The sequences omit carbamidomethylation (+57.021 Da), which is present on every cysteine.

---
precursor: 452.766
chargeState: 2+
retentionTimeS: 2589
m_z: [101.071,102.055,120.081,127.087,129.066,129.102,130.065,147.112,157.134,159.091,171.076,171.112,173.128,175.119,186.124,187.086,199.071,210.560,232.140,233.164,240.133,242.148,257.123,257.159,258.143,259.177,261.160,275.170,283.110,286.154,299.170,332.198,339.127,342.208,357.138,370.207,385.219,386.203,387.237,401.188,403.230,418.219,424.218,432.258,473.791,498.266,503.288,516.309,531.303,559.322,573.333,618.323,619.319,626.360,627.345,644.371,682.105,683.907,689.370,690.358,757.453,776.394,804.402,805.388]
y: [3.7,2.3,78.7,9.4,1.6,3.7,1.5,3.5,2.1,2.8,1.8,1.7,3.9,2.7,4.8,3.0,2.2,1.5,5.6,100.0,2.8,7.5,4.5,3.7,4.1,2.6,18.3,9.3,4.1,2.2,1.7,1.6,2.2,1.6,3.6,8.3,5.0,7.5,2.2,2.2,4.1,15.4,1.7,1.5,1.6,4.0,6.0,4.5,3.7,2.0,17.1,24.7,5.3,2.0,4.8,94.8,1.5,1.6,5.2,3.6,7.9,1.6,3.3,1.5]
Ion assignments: 101.071 (imm(Q)), 120.081 (imm(F)), 129.066 (internal-AG), 129.102 (y1-H2O), 147.112 (y1), 171.112 (internal-GL), 233.164 (a2), 242.148 (internal-LQ), 257.123 (internal-QQ), 257.159 (y2-H2O), 258.143 (y2-NH3), 261.160 (b2), 275.170 (y2), 299.170 (internal-GLQ), 332.198 (b3), 370.207 (internal-LQQ), 385.219 (y3-H2O), 386.203 (y3-NH3), 403.230 (y3), 516.309 (y4), 573.333 (y5), 627.345 (y6-NH3), 644.371 (y6), 757.453 (y7)
Best hit: FIAGLQQK
P(correct): 99%
Alternatives: none in contention
Mods: none | Formula: C42H69N11O11 | Calculated monoisotopic mass: 903.5178 Da | Share of listed intensity explained: 72% | Measured neutral mass: 903.517 Da | Residues whose order the peaks leave open: none

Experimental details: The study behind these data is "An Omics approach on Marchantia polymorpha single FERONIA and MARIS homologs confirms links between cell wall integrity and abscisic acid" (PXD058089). Species sampled: Marchantia polymorpha. Sample details: run type: fraction series; material: thallus with rhizoids; pooled conditions: Tak-1, Tak-2, Mpfer-1, Mpmri-1; extract: strong cation exchange fractionation; fraction: SCX fraction 7. Protein cleavage by trypsin. Spectra from Q Exactive Plus, fragmentation method HCD.